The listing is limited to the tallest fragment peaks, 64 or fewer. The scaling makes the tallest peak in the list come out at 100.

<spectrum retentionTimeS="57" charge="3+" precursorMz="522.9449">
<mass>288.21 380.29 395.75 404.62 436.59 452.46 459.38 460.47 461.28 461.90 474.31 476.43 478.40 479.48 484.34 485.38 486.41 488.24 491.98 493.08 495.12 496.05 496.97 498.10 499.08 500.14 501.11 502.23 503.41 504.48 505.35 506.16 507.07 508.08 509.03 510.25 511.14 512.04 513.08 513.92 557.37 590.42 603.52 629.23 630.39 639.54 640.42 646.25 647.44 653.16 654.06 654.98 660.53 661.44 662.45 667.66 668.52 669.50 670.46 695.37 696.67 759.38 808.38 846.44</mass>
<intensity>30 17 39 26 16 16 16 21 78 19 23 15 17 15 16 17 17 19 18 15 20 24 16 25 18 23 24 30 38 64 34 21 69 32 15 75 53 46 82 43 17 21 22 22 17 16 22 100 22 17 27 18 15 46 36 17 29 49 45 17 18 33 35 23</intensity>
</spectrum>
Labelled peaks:
* 646.25 = y5
* 461.28 = b8++
* 808.38 = b7
* 759.38 = y6
* 288.21 = y2
* 404.62 = b7++
* 640.42 = b11++
* 647.44 = y5 13C
* 495.12 = b4
* 380.29 = y6++
* 695.37 = b6
Proposed peptide: HQTQLSLLQDDIR (very likely, 90%)
Modified residues: none
Elemental formula: C66H111N21O23
Precursor mass error: -2.1 ppm
Intensity explained: 21%
Cleavages seen: 5 of 12
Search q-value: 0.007

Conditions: Digestion enzyme: trypsin. Mass spectrometer: LTQ Orbitrap Velos. Fragments were measured at unit resolution, so match them within 0.5 m/z.